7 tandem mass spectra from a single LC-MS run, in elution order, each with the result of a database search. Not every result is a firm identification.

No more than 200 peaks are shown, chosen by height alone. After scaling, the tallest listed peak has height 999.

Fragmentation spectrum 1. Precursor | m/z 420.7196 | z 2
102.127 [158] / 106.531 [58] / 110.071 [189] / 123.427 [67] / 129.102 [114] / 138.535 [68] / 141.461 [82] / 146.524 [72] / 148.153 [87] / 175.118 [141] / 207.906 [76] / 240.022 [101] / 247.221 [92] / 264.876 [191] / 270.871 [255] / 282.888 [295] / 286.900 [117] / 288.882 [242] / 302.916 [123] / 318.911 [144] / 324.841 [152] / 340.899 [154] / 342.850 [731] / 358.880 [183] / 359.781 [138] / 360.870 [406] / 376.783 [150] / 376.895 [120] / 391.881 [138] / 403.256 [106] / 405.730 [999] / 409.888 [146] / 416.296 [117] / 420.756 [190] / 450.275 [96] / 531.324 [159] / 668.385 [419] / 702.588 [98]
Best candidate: none found
Observed mass: 839.425 Da

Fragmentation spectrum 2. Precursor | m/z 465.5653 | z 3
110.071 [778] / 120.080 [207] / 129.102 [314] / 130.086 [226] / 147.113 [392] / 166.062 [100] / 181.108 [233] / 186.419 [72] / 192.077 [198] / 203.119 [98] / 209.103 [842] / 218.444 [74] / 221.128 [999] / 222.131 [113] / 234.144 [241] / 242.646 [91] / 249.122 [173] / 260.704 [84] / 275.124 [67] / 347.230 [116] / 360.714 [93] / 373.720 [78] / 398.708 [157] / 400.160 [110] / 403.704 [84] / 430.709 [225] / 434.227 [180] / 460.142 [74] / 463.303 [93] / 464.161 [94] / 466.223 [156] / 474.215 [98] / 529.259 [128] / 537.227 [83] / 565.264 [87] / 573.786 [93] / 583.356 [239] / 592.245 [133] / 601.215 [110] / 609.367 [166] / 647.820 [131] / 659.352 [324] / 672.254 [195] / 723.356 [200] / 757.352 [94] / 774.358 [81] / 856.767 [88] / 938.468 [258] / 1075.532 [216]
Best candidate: no confident match
Observed mass: 1393.674 Da

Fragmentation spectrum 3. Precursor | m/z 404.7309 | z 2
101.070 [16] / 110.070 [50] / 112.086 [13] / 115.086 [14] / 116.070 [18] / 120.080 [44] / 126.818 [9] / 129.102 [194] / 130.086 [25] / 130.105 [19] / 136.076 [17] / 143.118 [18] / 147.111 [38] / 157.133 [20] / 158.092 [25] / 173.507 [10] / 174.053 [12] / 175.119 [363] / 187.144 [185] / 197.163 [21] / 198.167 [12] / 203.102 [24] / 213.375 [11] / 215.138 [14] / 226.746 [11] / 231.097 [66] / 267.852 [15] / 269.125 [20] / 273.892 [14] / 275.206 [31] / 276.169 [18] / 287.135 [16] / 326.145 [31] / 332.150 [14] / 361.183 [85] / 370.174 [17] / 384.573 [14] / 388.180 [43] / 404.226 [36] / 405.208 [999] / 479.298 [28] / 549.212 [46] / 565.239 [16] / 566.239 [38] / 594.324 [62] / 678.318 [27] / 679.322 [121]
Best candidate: no peptide assigned
Observed mass: 807.447 Da

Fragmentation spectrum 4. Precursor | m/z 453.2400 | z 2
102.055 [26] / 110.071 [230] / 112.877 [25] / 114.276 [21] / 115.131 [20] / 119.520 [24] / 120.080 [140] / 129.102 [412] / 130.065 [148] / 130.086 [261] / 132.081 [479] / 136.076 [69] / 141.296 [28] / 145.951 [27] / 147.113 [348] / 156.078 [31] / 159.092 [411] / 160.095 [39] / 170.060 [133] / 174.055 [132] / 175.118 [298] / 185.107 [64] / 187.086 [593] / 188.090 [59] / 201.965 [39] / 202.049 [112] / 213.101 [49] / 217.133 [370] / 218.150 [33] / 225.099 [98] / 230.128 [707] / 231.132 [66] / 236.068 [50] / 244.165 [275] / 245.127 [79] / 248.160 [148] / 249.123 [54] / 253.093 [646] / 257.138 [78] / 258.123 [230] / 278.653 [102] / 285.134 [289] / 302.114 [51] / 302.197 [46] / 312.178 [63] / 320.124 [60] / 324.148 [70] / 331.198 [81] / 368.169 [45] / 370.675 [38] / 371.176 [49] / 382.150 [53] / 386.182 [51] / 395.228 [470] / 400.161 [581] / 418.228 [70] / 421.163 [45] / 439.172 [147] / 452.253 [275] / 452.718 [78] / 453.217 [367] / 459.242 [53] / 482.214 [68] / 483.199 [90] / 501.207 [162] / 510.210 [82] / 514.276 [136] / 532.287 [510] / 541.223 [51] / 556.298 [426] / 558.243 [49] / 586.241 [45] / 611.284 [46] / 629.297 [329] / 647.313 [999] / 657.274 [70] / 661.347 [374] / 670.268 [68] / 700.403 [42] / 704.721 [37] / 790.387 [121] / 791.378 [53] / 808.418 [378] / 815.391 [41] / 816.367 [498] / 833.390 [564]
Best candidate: not identified
Observed mass: 904.465 Da
Seems to contain ions of: AWDHFTK, charge 2, m/z 452.72; its peaks: y1 (147.113), y2 (248.160), b2 (258.123), y3 (395.228), b4 (510.210), y4 (532.287), y5 (647.313), b5 (657.274), y6 (833.390)

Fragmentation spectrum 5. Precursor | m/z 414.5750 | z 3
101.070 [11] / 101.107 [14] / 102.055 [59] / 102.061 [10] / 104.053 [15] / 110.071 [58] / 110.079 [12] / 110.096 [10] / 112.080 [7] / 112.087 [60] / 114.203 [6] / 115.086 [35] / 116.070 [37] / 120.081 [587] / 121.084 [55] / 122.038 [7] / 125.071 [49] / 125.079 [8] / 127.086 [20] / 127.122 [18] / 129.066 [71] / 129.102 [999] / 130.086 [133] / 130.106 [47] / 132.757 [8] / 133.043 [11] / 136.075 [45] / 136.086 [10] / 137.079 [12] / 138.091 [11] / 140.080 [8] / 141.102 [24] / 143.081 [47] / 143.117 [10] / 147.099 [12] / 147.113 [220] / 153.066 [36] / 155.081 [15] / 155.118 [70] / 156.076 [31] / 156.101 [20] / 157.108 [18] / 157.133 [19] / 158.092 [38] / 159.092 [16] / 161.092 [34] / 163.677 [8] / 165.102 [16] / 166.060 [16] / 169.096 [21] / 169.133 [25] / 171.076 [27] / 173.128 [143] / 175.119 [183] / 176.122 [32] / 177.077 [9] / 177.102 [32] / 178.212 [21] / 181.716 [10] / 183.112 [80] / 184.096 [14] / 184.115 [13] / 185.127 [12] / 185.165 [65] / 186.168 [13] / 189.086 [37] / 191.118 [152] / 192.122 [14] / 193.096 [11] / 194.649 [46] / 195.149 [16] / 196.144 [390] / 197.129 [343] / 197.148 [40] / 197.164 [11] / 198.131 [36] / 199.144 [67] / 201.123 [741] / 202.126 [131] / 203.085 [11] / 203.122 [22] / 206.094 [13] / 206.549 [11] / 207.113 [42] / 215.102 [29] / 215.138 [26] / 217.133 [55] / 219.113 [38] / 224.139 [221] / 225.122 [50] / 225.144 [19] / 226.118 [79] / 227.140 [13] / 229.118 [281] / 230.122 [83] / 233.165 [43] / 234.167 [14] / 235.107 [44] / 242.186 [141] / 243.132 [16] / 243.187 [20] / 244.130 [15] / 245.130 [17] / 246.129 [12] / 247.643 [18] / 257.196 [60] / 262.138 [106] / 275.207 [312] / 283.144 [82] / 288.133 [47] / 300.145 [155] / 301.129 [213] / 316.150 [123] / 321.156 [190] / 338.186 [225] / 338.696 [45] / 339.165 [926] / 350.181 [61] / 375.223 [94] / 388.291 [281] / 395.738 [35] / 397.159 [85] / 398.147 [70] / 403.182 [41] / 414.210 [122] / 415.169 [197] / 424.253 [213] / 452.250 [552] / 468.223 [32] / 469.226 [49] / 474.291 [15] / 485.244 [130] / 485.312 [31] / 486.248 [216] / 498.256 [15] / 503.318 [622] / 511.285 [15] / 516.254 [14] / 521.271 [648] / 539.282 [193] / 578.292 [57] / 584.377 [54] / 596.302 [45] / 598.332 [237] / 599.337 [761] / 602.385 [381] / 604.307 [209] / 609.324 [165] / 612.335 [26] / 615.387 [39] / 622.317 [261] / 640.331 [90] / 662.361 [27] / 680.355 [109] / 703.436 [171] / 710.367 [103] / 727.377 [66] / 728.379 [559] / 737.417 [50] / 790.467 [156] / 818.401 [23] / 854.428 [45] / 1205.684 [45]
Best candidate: unassigned
Observed mass: 1240.703 Da

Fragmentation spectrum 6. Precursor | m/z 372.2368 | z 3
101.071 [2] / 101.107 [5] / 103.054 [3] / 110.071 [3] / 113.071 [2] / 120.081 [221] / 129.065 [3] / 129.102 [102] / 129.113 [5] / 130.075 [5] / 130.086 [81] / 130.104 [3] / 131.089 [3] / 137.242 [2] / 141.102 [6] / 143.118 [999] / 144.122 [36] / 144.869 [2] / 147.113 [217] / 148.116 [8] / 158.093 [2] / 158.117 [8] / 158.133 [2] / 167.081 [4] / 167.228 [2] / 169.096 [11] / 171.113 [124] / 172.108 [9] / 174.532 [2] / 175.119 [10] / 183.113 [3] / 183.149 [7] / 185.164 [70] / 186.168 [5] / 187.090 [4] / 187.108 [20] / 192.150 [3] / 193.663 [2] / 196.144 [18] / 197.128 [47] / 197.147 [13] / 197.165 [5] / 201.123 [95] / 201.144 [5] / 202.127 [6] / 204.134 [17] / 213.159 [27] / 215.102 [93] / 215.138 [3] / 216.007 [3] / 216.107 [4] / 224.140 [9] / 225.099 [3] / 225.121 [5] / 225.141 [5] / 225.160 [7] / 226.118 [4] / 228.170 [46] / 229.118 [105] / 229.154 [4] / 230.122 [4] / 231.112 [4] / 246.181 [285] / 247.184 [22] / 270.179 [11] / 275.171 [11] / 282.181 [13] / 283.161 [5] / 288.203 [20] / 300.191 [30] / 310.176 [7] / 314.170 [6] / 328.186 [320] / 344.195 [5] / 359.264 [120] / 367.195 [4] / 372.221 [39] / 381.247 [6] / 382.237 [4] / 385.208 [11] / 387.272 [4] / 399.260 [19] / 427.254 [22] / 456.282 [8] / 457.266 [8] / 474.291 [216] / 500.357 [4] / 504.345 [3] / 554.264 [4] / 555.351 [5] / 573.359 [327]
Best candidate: not identified
Observed mass: 1113.689 Da

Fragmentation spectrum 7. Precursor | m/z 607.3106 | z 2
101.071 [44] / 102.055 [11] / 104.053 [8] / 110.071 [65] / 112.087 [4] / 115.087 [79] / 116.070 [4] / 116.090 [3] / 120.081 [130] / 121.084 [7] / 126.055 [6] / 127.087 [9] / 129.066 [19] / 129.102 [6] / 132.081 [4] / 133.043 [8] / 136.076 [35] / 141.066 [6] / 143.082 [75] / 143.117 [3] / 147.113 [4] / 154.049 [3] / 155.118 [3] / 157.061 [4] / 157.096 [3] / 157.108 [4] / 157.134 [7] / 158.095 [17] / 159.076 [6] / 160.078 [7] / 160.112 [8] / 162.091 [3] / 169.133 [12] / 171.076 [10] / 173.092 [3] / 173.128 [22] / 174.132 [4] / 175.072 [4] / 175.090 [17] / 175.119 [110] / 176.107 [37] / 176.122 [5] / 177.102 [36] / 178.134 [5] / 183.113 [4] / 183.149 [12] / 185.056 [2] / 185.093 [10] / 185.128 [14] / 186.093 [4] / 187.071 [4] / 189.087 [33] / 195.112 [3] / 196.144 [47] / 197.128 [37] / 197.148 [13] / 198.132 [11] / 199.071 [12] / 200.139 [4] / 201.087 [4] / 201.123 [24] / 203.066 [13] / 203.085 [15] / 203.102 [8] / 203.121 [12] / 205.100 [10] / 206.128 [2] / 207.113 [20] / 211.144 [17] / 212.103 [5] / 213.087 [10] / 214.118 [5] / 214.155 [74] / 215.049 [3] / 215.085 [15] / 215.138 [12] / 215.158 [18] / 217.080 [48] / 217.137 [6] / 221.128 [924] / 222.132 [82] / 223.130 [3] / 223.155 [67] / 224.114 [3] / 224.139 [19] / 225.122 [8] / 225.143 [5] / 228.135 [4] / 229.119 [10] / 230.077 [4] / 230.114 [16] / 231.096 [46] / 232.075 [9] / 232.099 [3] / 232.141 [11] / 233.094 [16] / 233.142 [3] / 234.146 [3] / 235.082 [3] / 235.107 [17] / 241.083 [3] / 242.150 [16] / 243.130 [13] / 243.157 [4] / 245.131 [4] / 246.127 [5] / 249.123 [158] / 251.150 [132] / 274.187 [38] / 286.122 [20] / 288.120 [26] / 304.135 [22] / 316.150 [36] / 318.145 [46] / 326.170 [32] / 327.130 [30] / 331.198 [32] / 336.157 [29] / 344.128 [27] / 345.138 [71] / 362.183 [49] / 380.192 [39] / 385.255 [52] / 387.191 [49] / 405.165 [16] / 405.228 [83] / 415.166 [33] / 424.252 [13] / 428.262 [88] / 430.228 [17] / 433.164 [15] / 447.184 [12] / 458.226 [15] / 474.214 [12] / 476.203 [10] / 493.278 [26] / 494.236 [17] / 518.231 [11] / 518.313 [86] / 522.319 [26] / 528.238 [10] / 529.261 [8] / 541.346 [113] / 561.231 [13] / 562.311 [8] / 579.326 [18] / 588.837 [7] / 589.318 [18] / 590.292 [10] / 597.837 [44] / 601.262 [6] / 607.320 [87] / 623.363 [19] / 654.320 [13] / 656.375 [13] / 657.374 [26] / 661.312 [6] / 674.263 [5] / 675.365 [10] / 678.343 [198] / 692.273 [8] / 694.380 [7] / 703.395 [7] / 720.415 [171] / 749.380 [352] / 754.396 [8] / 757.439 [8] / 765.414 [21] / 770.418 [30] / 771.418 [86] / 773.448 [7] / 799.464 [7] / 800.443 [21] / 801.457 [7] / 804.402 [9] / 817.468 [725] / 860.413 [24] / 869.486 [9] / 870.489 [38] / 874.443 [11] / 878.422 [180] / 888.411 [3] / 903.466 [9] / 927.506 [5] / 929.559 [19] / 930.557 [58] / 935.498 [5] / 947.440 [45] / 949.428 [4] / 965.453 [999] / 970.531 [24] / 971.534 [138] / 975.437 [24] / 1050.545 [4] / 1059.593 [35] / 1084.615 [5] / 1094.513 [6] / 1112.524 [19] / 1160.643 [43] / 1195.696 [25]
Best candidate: no peptide assigned
Observed mass: 1212.607 Da

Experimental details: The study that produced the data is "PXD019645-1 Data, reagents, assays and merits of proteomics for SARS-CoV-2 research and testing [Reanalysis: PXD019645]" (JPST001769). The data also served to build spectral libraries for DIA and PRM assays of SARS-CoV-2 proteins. Digested with trypsin. The peptides were measured on Orbitrap Fusion Lumos.